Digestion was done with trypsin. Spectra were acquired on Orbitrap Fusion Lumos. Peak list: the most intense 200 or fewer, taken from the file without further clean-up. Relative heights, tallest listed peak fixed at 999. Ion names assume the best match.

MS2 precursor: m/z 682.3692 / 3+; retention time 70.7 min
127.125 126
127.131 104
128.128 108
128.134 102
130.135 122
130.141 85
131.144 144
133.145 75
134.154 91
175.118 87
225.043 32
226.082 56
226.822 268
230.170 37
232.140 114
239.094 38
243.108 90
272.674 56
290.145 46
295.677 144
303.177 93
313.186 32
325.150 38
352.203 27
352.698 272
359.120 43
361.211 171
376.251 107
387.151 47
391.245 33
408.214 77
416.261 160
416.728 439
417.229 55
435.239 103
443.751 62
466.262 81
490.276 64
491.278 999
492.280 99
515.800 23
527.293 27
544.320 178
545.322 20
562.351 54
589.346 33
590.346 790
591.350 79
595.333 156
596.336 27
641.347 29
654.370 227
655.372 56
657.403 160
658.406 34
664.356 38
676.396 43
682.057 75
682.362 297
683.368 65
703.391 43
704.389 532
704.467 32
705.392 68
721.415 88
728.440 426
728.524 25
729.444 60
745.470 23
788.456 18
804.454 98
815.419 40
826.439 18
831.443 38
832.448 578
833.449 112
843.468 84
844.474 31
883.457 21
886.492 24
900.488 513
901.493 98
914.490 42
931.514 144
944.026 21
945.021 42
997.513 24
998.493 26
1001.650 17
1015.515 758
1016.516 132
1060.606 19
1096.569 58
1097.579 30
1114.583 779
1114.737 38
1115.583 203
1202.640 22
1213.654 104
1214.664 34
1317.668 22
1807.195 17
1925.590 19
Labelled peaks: 127.125 [reporter], 127.131 [reporter], 128.128 [reporter], 128.134 [reporter], 130.135 [reporter], 130.141 [reporter], 131.144 [reporter], 133.145 [reporter], 134.154 [reporter], 175.118 [y1], 232.140 [y2], 243.108 [NQ internal], 303.177 [y3], 313.186 [ALQ internal], 359.120 [DGDA internal], 376.251 [b1], 387.151 [VDGD internal], 416.261 [y4], 491.278 [b2], 492.280 [b2 isotope], 527.293 [y5-NH3], 544.320 [y5], 545.322 [y5 isotope], 562.351 [a3], 590.346 [b3], 591.350 [b3 isotope], 657.403 [y6], 658.406 [y6 isotope], 676.396 [a4], 704.389 [b4], 705.392 [b4 isotope], 728.440 [y7], 729.444 [y7 isotope], 804.454 [a5], 815.419 [b5-NH3], 826.439 [y8-NH3], 832.448 [b5], 833.449 [b5 isotope], 843.468 [y8], 844.474 [y8 isotope], 883.457 [y9-NH3], 900.488 [y9], 901.493 [y9 isotope], 914.490 [b6-NH3], 931.514 [b6], 997.513 [y10-H2O], 998.493 [y10-NH3], 1015.515 [y10], 1016.516 [y10 isotope], 1096.569 [y11-H2O], 1097.579 [y11-H2O isotope], 1114.583 [y11], 1115.583 [y11 isotope], 1202.640 [b9], 1213.654 [y12], 1214.664 [y12 isotope], 1317.668 [b10]
Best candidate: [TMTpro]-ADVNQVVDGDALQLAGR
Confidence: 0.99
PTMs: a TMTpro tag on the N-terminus
Matched intensity: 72%
Cleavages seen: 16 of 16
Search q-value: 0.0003
Order taken from the database: none